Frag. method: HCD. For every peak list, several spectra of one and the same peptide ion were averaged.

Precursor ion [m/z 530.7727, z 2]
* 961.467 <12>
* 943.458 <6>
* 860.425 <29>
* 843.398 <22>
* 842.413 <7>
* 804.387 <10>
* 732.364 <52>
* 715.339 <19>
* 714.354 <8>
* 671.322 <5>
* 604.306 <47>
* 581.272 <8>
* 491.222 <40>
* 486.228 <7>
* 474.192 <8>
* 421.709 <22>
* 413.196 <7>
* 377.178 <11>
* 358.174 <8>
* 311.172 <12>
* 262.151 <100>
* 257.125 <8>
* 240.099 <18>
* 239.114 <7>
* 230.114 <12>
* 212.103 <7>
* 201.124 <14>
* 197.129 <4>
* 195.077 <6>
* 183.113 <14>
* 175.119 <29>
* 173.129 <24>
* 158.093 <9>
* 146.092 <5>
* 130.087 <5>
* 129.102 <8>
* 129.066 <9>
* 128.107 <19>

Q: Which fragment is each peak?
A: 175.119: y1, 262.151: y2, 377.178: y3, 491.222: y4, 604.306: y5, 732.364: y6, 860.425: y7, 961.467: y8, 201.124: b2, 158.093: y1-NH3, 474.192: y4-NH3, 714.354: y6-H2O, 715.339: y6-NH3, 358.174: y6-NH3++, 842.413: y7-H2O, 843.398: y7-NH3, 421.709: y7-H2O++, 943.458: y8-H2O, 183.113: b2-H2O, 311.172: b3-H2O, 173.129: a2, 212.103: int(TQ-H2O), 230.114: int(TQ), 257.125: int(QQ)

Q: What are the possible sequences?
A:
- VTQQINDSR	0.99

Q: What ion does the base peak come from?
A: Ion y2 is the peak at m/z 262.151: the last 2 residues (SR), charge 1+.

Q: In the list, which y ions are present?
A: y1, y2, y3, y4, y5, y6, y7 and y8.

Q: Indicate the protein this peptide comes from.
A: Sensor histidine kinase DcuS (dcuS, P0AEC8), residues 172 to 180.